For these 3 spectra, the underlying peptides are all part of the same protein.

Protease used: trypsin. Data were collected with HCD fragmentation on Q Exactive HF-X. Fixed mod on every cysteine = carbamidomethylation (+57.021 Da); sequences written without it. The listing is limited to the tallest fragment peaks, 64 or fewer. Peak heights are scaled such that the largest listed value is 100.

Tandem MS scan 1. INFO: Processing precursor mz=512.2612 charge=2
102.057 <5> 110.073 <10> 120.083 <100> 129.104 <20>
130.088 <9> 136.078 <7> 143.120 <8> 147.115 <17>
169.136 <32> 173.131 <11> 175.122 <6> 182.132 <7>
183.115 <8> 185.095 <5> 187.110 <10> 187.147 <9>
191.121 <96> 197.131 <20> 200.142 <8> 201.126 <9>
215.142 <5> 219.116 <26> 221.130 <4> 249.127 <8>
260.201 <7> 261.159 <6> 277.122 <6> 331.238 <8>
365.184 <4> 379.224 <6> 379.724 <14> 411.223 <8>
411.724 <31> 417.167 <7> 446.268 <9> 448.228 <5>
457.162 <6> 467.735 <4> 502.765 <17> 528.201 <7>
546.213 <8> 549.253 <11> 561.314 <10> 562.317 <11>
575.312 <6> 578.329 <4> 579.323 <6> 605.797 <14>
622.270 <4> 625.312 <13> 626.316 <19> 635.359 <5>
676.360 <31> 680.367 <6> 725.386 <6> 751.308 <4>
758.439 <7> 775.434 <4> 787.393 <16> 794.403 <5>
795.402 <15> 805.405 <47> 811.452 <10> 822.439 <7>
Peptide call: AFETEDAIK
P(correct): 99%
Annotation:
102.057,imm E
120.083,imm F
129.104,y(1)-18
130.088,y(1)-17
147.115,y(1)
191.121,a(2)
219.116,b(2)
249.127,int(FE-28)
260.201,y(2)
277.122,int(FE)
331.238,y(3)
417.167,int(TEDA)
446.268,y(4)
467.735,y(8)-18^2
575.312,y(5)
676.360,y(6)
787.393,y(7)-18
805.405,y(7)

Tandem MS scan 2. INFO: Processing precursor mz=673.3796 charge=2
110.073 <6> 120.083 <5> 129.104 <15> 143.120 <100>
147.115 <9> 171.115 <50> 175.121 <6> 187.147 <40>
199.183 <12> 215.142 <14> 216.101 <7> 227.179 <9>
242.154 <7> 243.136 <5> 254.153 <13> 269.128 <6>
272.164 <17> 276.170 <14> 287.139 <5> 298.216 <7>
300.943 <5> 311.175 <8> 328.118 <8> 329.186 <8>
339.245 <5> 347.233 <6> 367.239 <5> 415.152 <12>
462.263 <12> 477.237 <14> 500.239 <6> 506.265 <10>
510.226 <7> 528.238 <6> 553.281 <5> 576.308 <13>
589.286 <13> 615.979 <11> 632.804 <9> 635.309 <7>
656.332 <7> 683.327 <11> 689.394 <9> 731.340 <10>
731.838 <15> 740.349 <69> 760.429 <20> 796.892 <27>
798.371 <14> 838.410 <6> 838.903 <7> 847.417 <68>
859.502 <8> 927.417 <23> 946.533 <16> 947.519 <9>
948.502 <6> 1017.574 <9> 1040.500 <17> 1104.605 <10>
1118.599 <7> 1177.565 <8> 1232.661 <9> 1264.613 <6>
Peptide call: IGASASVAIVTNDK
P(correct): 99%
Annotation:
129.104,y(1)-18
143.120,a(2)
147.115,y(1)
171.115,b(2)
216.101,int(GAS)
242.154,b(3)
287.139,int(GASA)
311.175,b(4)-18
329.186,b(4)
477.237,y(4)
576.308,y(5)
689.394,y(6)
760.429,y(7)
859.502,y(8)
946.533,y(9)
1017.574,y(10)
1104.605,y(11)
1232.661,y(13)

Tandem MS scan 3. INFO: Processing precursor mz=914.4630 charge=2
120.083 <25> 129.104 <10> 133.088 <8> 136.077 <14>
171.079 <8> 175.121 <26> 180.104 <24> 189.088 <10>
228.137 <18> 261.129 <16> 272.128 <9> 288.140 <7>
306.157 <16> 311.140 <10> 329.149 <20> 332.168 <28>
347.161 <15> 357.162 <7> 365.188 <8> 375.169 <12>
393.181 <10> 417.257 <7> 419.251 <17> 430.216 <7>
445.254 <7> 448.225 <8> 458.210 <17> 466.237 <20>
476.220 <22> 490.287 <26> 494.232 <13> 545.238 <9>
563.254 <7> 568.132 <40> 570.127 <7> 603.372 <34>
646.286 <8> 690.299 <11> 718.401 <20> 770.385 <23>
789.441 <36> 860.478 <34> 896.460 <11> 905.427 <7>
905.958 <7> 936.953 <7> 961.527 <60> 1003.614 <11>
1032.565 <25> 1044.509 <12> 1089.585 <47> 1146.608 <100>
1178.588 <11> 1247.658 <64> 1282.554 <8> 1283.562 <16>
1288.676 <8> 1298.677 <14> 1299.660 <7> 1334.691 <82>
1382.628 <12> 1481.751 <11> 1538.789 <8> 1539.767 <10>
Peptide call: TSTGFSTGGATAADIALMR
P(correct): 99%
Annotation:
120.083,imm F
171.079,b(2)-18
175.121,y(1)
189.088,b(2)
272.128,b(3)-18
329.149,b(4)-18
347.161,b(4)
393.181,int(STGF)
419.251,y(3)
466.237,a(5)
476.220,b(5)-18
490.287,y(4)
494.232,b(5)
563.254,b(6)-18
603.372,y(5)
718.401,y(6)
789.441,y(7)
860.478,y(8)
961.527,y(9)
1032.565,y(10)
1089.585,y(11)
1146.608,y(12)
1247.658,y(13)
1334.691,y(14)
1481.751,y(15)
1538.789,y(16)

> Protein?
Deoxyribose-phosphate aldolase (deoC, A0AAW8RDN6, Carnobacterium divergens).

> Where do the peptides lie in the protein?
AFETEDAIK (74-82), TSTGFSTGGATAADIALMR (153-171), IGASASVAIVTNDK (203-216).

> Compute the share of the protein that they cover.
19% of the protein: 42 of 223 residues.